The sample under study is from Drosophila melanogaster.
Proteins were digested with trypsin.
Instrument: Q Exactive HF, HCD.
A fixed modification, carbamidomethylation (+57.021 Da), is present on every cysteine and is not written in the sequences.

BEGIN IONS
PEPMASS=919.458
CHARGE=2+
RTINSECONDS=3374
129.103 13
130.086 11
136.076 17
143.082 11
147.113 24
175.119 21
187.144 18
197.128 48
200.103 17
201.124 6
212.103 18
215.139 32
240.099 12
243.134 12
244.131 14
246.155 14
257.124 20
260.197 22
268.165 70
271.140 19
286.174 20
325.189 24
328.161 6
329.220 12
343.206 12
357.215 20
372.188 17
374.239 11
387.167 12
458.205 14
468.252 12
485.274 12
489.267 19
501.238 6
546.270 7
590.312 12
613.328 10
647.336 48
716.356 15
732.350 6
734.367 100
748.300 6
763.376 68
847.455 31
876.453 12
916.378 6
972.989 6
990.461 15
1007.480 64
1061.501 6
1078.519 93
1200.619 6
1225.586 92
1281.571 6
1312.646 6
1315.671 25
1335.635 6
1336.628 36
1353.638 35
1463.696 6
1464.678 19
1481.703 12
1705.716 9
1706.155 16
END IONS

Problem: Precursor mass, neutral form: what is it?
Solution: 1836.901 Da, calculated as (m/z − 1.00728) × 2.

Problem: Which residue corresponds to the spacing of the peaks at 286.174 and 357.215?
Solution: Delta = 71.041; match: alanine (A) (residue mass 71.037).

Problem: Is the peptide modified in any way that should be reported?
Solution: Negative.

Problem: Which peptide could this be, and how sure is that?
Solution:
#1 LTAAQQFACISGTNDLK: 99%

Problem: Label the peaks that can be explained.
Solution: 129.10: y1-H2O+, 130.09: y1-NH3+, 143.08: int. AA, 147.11: y1+, 187.14: a2+, 197.13: b2-H2O+, 200.10: int. AQ, 201.12: int. IS, 215.14: b2+, 244.13: int. TAA, 257.12: int. QQ, 260.20: y2+, 268.17: b3-H2O+, 271.14: int. AAQ, 286.17: b3+, 328.16: int. AQQ, 329.22: a4+, 357.22: b4+, 372.19: int. TAAQ, 485.27: b5+, 489.27: y4+, 590.31: y5+, 613.33: b6+, 647.34: y6+, 716.36: y7-H2O+, 732.35: y13-H2O++, 734.37: y7+, 847.46: y8+, 990.46: y9-NH3+, 1007.48: y9+, 1061.50: y10-NH3+, 1078.52: y10+, 1225.59: y11+, 1335.64: y12-H2O+, 1336.63: y12-NH3+, 1353.64: y12+, 1463.70: b14+, 1464.68: y13-NH3+, 1481.70: y13+

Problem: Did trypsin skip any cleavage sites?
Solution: No, none.

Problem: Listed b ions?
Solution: b2, b3, b4, b5, b6 and b14.